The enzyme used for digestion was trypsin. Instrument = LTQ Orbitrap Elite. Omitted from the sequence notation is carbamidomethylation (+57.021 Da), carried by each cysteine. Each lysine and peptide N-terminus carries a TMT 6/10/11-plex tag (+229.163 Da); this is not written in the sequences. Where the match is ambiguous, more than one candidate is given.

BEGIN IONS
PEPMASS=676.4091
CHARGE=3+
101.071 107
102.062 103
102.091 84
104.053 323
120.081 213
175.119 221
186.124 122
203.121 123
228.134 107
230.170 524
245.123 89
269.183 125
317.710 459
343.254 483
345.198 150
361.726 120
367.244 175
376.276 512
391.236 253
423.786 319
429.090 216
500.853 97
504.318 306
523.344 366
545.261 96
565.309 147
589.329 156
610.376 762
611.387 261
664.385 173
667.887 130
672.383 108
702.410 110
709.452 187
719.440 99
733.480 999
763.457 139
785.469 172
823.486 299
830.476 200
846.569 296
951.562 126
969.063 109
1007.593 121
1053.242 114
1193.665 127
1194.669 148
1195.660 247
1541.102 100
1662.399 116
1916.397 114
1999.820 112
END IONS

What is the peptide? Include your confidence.
IPPPVIMVQNVSFK [0.99]

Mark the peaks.
b5 = 733.48; y3 = 610.38; cleaved tag = 230.17; y1 = 376.28; b1 = 343.25; y2 = 523.34; Imm-M = 104.05; internal PPPVI = 504.32; y5 = 823.49; b6 = 846.57; internal PPPV = 391.24; Imm-F = 120.08; y4 = 709.45; Imm-Q = 101.07; internal VQ = 228.13

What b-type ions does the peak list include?
b1, b5 and b6.

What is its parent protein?
ATP binding cassette subfamily F member 2 (Abcf2, A0A096MIV5), residues 395 to 408; the same sequence is also encoded elsewhere (other genes: 1).

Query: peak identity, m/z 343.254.
The peak at m/z 343.254 is the ion b1, which here means the first residue (I), charge 1+.